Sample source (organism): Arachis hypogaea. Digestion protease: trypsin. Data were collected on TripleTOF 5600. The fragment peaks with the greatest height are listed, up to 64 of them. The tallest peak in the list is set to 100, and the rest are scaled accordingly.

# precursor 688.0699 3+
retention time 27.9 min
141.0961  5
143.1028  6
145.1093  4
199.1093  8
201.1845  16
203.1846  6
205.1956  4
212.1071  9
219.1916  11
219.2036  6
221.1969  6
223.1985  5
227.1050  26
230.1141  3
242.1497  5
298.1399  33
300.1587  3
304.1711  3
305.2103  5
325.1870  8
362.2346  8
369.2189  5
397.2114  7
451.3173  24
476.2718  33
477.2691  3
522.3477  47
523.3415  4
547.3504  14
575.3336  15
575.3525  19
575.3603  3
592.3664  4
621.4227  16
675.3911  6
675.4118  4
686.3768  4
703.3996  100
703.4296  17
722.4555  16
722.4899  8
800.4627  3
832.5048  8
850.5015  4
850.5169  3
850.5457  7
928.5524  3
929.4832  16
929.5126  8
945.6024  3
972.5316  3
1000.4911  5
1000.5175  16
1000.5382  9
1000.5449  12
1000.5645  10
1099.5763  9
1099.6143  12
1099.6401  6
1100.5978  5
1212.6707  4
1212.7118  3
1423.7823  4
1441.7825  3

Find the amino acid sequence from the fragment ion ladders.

The precursor's neutral mass is 2061.188 Da, given m/z 688.0699 and charge 3+.

y series, reading in from the C-terminus, initial value water plus a proton (19.018):
y1 451.3173: +432.2995 = K(+304.21)
y2 522.3477: +71.0304 = A
y3 621.4227: +99.0750 = V
y5 850.5169: +229.0942 = a gap consistent with Q + T
From the last y ion up to MH+: 1211.68 = a stretch of undetermined residues

From a start of one proton (1.007), the b ions read from the N-terminal end:
b1 362.2346: +361.2273 = G with the terminal +304.21
b2 476.2718: +114.0372 = N
b3 575.3525: +99.0807 = V
b4 703.3996: +128.0471 = Q
b5 800.4627: +97.0631 = P
b6 929.5126: +129.0499 = E
b7 1000.5382: +71.0256 = A
b8 1099.6143: +99.0761 = V

Joining the ladders at b 1099.6143 and y 850.5169: 113.07 = L/I

That gives (itraq8)-GNVQPEAVL<gap 229.0942>VAK(itraq8); these steps do not settle the rest. L stands for leucine or isoleucine, which have the same mass.

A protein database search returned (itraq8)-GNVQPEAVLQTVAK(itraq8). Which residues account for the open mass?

- QT: calculated 229.106, observed 229.0942
Total: 2061.204 Da calculated, 2061.188 Da from the precursor.

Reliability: 0.99
Explained peaks:
230.11	internal-QT
242.15	internal-LQ
298.14	internal-PEA
305.21	whole tag
325.19	internal-VQP
362.23	b(1)
451.32	y(1)
476.27	b(2)
522.35	y(2)
523.34	y(7)-NH3++
547.35	a(3)
575.35	b(3)
621.42	y(3)
675.41	a(4)
686.38	b(4)-NH3
703.40	b(4)
800.46	b(5)
832.50	y(5)-H2O
850.52	y(5)
929.51	b(6)
945.60	y(6)-H2O
1000.54	b(7)
1099.61	b(8)
1212.67	b(9)
1423.78	b(11)-H2O
1441.78	b(11)